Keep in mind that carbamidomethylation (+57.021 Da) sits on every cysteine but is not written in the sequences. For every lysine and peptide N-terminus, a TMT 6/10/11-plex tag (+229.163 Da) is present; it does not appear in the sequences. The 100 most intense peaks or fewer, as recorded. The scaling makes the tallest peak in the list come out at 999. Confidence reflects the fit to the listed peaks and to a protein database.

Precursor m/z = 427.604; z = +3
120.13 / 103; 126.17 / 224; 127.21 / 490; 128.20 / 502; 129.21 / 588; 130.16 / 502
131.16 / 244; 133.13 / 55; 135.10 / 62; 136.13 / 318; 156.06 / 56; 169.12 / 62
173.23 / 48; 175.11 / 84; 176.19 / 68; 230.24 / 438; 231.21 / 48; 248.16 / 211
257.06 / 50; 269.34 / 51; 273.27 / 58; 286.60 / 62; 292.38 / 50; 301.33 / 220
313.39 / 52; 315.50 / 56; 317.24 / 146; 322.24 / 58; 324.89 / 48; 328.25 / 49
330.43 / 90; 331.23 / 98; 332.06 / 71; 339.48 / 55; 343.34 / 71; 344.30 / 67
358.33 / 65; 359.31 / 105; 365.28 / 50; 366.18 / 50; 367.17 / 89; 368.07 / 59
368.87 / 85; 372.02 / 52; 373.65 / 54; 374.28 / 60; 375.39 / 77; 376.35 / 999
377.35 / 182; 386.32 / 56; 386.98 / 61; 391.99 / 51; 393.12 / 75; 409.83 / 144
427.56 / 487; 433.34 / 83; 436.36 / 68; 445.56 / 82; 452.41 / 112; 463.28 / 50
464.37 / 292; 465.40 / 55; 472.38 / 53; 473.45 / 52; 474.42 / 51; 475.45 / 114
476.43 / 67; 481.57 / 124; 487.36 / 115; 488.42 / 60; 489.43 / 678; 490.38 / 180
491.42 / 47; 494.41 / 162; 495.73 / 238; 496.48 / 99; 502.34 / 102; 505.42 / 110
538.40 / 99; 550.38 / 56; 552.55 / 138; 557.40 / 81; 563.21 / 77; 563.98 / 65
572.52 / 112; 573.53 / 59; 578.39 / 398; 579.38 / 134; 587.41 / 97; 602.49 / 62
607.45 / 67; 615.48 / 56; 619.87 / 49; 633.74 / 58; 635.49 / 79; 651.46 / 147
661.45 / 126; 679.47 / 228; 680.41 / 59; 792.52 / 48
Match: AYNTLIK
Confidence in the match: strong
Lower-ranked matches: ANYTILK (very weak)
PTMs: only the fixed ones
Formula: C54[13C]8H103N11[15N]2O15
Theoretical neutral mass: 1279.7906 Da
Backbone bonds with an ion: 6 of 6
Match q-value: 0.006
Labelled peaks for the leading candidate:
mz,ion
376.35,y1
489.43,y2
602.49,y3
301.33,b1
464.37,b2
578.39,b3
679.47,b4
792.52,b5
358.33,y1-H2O
359.31,y1-NH3
661.45,b4-H2O
331.23,b4-H2O^2+
273.27,a1
436.36,a2
550.38,a3
136.13,imm Y
377.35,y1 M+1
465.40,b2 M+1
490.38,y2 M+1
579.38,b3 M+1
680.41,b4 M+1

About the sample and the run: Sampled organism(s): Homo sapiens. Enzymatic digestion was performed using trypsin. Mass spectrometer Orbitrap Fusion, fragmentation HCD. The fragment scans are low resolution (about ±0.5 m/z).